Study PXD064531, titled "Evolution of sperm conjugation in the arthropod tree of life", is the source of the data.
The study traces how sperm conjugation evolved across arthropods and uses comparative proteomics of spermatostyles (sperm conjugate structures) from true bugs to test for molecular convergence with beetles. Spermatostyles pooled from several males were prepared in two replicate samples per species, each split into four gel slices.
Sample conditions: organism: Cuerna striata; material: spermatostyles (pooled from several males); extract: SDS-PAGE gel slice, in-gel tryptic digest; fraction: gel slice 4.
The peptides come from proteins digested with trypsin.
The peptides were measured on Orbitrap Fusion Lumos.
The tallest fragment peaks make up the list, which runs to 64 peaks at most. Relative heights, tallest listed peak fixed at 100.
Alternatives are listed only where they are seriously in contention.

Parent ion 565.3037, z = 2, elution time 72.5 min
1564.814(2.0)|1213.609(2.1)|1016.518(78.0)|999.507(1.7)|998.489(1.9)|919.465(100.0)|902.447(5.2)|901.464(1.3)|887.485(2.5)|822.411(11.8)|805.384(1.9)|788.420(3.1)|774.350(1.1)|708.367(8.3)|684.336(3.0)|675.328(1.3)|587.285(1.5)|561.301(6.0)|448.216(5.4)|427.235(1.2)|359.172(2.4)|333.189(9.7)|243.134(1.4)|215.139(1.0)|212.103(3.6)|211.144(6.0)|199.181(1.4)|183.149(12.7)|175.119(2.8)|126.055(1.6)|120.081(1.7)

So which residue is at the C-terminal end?
It is arginine (R).

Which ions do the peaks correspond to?
175.119 y1 | 333.189 y3 | 448.216 y4 | 561.301 y5 | 708.367 y6 | 822.411 y7 | 919.465 y8 | 1016.518 y9 | 211.144 b2 | 805.384 y7-NH3 | 183.149 a2 | 212.103 internal-PN | 359.172 internal-PNF | 587.285 internal-PNFLD | 684.336 internal-PPNFLD | 120.081 immonium F

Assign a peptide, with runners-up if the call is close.
LPPNFLDASR [99%]